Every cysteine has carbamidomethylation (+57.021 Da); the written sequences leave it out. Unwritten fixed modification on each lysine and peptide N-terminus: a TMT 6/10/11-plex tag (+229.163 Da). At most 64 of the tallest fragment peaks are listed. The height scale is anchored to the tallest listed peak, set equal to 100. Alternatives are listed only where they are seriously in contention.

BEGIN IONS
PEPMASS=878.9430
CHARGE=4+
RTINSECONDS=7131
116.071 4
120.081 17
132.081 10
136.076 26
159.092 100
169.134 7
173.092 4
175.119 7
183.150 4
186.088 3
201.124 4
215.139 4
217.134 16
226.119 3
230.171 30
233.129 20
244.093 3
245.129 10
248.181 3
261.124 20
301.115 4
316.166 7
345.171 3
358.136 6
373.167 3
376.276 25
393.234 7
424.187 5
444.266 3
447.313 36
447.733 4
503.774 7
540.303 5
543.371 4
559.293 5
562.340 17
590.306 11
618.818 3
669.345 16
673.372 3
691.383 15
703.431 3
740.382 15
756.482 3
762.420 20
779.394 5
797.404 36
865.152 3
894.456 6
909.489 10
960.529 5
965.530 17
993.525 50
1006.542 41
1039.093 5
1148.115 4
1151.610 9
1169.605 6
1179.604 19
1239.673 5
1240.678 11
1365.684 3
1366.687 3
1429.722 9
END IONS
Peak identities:
m/z 120.08: F immonium
m/z 136.08: Y immonium
m/z 159.09: W immonium
m/z 186.09: internal GGA
m/z 215.14: internal LT
m/z 217.13: internal PF-CO
m/z 226.12: internal AGP
m/z 230.17: tag ion
m/z 233.13: internal PY-CO
m/z 244.09: internal GAD
m/z 245.13: internal PF
m/z 261.12: internal PY
m/z 301.12: internal GGAD
m/z 316.17: internal PFA
m/z 345.17: internal WW-CO
m/z 373.17: internal WW
m/z 376.28: y1
m/z 393.23: b1
m/z 424.19: internal PYY
m/z 447.31: y2
m/z 503.77: y7 2+
m/z 540.30: b2
m/z 562.34: y3
m/z 669.35: b3
m/z 673.37: y4-H2O
m/z 691.38: y4
m/z 740.38: b4
m/z 762.42: y5
m/z 779.39: b5-H2O
m/z 797.40: b5
m/z 894.46: b6
m/z 909.49: y6
m/z 965.53: a7
m/z 993.53: b7
m/z 1006.54: y7
m/z 1151.61: a8
m/z 1169.61: y8
m/z 1179.60: b8
m/z 1365.68: b9
m/z 1366.69: b9 M+1
m/z 1429.72: y10
Leading candidate: YFEAGPVWWFGGGADLTPYYPFAEDAK
Estimated confidence: high
Mods: only the fixed ones
Molecular formula: C166[13C]8H232N32[15N]2O44
Error: +7.3 ppm
Explained intensity: 85%
Neutral mass: 3511.743 Da
Residues whose order the peaks leave open: F10-T17, P18-Y19

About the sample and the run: The sample analysed here came from Synechococcus elongatus PCC 7942 = FACHB-805. Recorded for this sample: strain: PCC 7942; method: TMT labelling, nanoLC-MS/MS Q Exactive HF-X, HCD DDA; mixed conditions: uninduced, 2 h induced, 4 h induced degron system (3 replicates each). Proteins were digested with trypsin.